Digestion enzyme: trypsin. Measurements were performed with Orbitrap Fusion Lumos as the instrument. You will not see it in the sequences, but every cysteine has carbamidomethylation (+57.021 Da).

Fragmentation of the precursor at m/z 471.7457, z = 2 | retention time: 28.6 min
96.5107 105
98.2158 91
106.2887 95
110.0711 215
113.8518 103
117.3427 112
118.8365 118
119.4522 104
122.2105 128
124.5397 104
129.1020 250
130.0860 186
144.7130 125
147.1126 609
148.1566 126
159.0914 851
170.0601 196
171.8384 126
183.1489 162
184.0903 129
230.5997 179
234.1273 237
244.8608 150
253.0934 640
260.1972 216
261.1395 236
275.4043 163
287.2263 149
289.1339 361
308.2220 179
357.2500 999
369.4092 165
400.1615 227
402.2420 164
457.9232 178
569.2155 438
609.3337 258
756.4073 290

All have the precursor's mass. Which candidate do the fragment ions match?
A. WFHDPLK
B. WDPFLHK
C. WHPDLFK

A fits best.

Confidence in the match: 98%
Ion assignments: y1 = 147.1126; y2 = 260.1972; y3 = 357.2500; y5 = 609.3337; y6 = 756.4073; y1-18 = 129.1020; y1-17 = 130.0860; internal FHD = 400.1615; imm H = 110.0711; imm W = 159.0914